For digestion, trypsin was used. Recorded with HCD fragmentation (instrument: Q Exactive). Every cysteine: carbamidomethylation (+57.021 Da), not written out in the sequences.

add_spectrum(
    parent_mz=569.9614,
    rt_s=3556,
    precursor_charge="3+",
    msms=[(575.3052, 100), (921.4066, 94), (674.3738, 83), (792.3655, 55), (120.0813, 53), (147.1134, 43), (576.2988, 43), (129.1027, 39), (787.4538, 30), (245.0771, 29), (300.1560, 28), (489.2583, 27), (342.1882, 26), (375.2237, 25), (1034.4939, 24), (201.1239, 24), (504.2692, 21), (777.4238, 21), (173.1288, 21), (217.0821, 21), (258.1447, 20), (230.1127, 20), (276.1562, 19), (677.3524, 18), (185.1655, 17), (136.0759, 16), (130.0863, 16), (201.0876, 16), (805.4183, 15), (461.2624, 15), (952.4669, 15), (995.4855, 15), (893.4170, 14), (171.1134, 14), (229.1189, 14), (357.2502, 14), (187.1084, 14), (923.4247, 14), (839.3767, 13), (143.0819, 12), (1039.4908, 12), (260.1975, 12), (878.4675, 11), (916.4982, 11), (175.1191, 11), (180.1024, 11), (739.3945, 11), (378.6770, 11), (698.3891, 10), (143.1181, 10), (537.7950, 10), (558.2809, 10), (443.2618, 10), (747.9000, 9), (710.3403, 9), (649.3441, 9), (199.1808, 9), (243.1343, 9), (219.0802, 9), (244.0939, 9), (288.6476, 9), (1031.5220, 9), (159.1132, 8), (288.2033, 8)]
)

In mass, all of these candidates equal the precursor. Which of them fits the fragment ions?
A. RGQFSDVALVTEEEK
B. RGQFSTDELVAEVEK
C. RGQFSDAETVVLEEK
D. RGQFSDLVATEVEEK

Answer: B
Matched b and y ions stand at 6 for A, 16 for B, 6 for C and 7 for D.

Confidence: confident
Assignments: 120.0813 is imm(F) | 129.1027 is y1-H2O | 130.0863 is y1-NH3 | 143.1181 is internal VA-CO | 147.1134 is y1 | 171.1134 is internal VA | 201.0876 is internal AE | 201.1239 is internal EV-CO | 217.0821 is internal TD | 229.1189 is internal EV | 243.1343 is internal EL | 245.0771 is internal DE | 258.1447 is y2-H2O | 276.1562 is y2 | 288.6476 is b5^2 | 300.1560 is internal VAE | 342.1882 is b3 | 375.2237 is y3 | 461.2624 is a4 | 489.2583 is b4 | 504.2692 is y4 | 558.2809 is b5-H2O | 575.3052 is y5 | 576.2988 is b5 | 674.3738 is y6 | 787.4538 is y7 | 792.3655 is b7 | 893.4170 is a8 | 916.4982 is y8 | 921.4066 is b8 | 1031.5220 is y9 | 1034.4939 is b9